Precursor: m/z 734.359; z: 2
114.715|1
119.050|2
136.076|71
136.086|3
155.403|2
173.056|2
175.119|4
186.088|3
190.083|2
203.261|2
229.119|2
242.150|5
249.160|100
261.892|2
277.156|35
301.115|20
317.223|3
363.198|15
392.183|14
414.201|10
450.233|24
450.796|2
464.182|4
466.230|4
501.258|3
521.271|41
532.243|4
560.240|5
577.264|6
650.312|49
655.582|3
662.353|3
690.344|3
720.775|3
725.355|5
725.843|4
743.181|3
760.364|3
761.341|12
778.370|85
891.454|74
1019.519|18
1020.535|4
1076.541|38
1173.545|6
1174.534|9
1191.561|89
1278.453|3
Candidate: YLDGQLQEASTSR, 0.99
Elemental formula: C61H98N18O24
Monoisotopic mass: 1466.7001 Da
Share of listed intensity explained: 94%
Bond coverage: 10 of 12
Protein match: Transmembrane protein 25 (TMEM25, Q86YD3)
Assignments:
175.119,y1
363.198,y3
450.233,y4
521.271,y5
650.312,y6
778.370,y7
891.454,y8
1019.519,y9
1076.541,y10
1191.561,y11
277.156,b2
392.183,b3
577.264,b5
690.344,b6
760.364,y7-H2O
761.341,y7-NH3
501.258,y9-H2O²⁺
1173.545,y11-H2O
1174.534,y11-NH3
560.240,b5-NH3
249.160,a2
662.353,a6
725.355,precursor-H2O²⁺
725.843,precursor-NH3²⁺
173.056,int DG
186.088,int GQ
229.119,int LD
242.150,int QL
301.115,int DGQ
414.201,int LDGQ
136.076,immonium Y

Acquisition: The sample originates from Homo sapiens. Note that fragmentation was by HCD.